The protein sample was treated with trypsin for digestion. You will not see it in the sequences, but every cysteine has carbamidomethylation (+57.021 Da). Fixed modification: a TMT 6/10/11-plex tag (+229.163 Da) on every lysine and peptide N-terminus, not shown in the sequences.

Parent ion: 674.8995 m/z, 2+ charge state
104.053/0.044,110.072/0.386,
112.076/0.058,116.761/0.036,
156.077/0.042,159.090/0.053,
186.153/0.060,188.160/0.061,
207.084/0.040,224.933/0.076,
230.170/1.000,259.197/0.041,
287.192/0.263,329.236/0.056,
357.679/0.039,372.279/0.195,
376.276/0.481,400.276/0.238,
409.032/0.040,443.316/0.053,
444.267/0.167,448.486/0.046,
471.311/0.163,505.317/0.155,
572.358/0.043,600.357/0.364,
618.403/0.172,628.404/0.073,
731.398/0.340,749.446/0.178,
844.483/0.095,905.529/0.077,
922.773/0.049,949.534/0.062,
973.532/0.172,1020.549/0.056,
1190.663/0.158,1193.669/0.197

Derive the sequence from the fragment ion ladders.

Precursor neutral mass is 1347.784 Da (m/z 674.8995, charge state 2+).

y series, C-terminal residue first, counted from water plus a proton (19.018):
y1 376.276: +357.258 = K(+229.16)
y2 505.317: +129.041 = E
y3 618.403: +113.086 = L/I
y4 749.446: +131.043 = M
y6 949.534: +200.088 = a gap that may be A + E (this step gives no order)
Beyond the last y ion, up to the whole peptide (MH+): 399.26 = a gap that may be A + V, or G + L/I, after taking off the terminal +229.16 (this step gives no order)

b ions: N-terminus first, starting mass one proton (1.007):
b1 287.192: +286.185 = G with the terminal +229.16
b2 400.276: +113.084 = L/I
b3 471.311: +71.035 = A
b4 600.357: +129.046 = possibly E
b5 731.398: +131.041 = M
b6 844.483: +113.085 = L/I
b7 973.532: +129.049 = E
How far from the last b ion to MH+ minus water? 357.25 = K(+229.16)

These steps get as far as GLA[129.046 Da]MLEK, leaving the gaps open. I and L are not distinguished.

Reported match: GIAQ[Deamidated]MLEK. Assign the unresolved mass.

Gap 129.046 -> Q[Deamidated] (129.043)
The whole peptide comes to 1347.784 Da, against 1347.784 measured.

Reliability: 0.99
Labelled peaks: 376.276 -> y1, 505.317 -> y2, 618.403 -> y3, 749.446 -> y4, 949.534 -> y6, 287.192 -> b1, 400.276 -> b2, 471.311 -> b3, 600.357 -> b4, 731.398 -> b5, 844.483 -> b6, 973.532 -> b7, 259.197 -> a1, 372.279 -> a2, 443.316 -> a3, 572.358 -> a4, 104.053 -> imm M, 230.170 -> intact tag